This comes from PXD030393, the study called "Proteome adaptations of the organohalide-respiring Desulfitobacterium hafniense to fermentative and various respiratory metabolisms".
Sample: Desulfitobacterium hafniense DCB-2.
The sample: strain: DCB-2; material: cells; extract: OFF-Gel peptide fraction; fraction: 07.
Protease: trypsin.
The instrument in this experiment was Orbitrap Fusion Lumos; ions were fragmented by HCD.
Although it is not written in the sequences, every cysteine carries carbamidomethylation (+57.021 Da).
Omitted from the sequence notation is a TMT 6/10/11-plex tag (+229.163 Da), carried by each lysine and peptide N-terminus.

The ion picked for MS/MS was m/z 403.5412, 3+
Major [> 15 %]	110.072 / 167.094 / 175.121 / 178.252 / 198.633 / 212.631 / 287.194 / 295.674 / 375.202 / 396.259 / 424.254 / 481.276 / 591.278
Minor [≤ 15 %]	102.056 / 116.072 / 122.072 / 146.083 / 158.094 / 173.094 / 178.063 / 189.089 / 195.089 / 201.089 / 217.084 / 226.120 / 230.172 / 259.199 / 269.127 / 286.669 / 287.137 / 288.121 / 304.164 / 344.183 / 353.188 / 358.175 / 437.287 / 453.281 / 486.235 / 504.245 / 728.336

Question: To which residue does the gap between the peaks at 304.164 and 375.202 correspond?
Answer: Between the peaks lies a gap of 71.038, matching alanine (A), for which the residue mass is 71.037.

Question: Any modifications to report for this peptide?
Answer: No, there is none to report.

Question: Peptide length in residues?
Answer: Peptide length = 9 residues.

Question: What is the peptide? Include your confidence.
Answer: GHGHSEAER
Certainty: secure

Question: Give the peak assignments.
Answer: y1 175.121, y2 304.164, y3 375.202, y4 504.245, y5 591.278, y6 728.336, b1 287.194, b2 424.254, b2 2+ 212.631, b3 481.276, b5 2+ 353.188, y1-NH3 158.094, y2-NH3 287.137, y3-NH3 358.175, y4-H2O 486.235, b5-H2O 2+ 344.183, a1 259.199, a2 396.259, a3 453.281, internal HG-CO 167.094, internal EA-CO 173.094, internal SE-CO 189.089, internal HG 195.089, internal EA 201.089, internal SE 217.084, internal SEA 288.121, Imm-E 102.056, Imm-H 110.072, intact tag 230.172